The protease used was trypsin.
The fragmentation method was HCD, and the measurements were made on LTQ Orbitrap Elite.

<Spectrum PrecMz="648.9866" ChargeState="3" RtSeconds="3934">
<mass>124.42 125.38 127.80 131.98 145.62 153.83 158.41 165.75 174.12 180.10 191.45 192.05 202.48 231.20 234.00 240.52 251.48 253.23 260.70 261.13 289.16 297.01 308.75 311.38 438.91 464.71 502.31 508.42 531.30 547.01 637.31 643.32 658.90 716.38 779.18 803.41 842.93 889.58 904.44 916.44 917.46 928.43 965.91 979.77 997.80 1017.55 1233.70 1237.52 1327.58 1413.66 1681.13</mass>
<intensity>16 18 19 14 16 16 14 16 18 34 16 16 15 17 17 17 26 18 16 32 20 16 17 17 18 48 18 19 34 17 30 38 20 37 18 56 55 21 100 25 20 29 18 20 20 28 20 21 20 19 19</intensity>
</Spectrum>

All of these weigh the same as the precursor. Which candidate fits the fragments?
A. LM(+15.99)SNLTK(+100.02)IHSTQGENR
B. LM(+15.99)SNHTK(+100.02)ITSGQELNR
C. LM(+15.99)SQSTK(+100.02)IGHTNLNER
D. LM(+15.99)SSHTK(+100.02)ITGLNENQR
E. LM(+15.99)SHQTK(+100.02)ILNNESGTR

LM(+15.99)SNHTK(+100.02)ITSGQELNR, labeled B.

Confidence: confident
Annotated peaks:
- 904.44: y8
- 803.41: y7
- 842.93: y14++
- 464.71: b7++
- 643.32: p-NH3+++
- 716.38: y6
- 531.30: y4
- 261.13: b2
- 928.43: b7
- 1017.55: y9
- 916.44: y15++
- 289.16: y2